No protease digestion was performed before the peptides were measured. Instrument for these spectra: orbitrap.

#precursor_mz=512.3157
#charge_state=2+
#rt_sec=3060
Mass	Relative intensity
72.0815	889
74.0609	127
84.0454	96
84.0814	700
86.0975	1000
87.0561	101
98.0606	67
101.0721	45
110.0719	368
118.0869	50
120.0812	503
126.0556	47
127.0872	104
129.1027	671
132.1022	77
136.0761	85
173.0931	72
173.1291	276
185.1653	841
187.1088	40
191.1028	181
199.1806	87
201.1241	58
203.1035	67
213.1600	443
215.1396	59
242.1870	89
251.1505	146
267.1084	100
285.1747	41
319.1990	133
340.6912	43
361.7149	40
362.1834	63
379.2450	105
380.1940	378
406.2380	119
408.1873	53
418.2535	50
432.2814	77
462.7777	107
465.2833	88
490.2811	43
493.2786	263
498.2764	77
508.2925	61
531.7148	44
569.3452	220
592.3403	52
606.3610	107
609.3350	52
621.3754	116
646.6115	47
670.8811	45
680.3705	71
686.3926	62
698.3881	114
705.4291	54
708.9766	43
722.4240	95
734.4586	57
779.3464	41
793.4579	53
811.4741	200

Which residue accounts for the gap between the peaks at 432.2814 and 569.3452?
Observed 137.0638, residue mass 137.0589, matched to histidine (H).

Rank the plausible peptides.
VLLEHLKTA, firm

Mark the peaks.
imm L/I 86.0975
imm V 72.0815
a2 185.1653
imm K-NH3 84.0814
b2 213.1600
int. LEH 380.1940
imm H 110.0719
int. LLEH 493.2786
y5 569.3452
y7 811.4741
y2 191.1028
int. HL 251.1505
y3 319.1990
imm T 74.0609
y7 2+ 406.2380
y6 698.3881
y8 2+ 462.7777
int. HLK 379.2450
int. EH 267.1084
imm E-H2O 84.0454
int. LK 242.1870
y4 432.2814
y2-H2O 173.0931
y6-H2O 680.3705
int. LEH-H2O 362.1834
int. EHLK 508.2925
b6 705.4291
y7-H2O 793.4579
b5 592.3403
y6-H2O 2+ 340.6912
y5 2+ 285.1747

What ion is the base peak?
m/z 86.0975 is due to imm L/I, that is, the immonium ion of leucine or isoleucine.

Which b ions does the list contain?
b2, b5 and b6.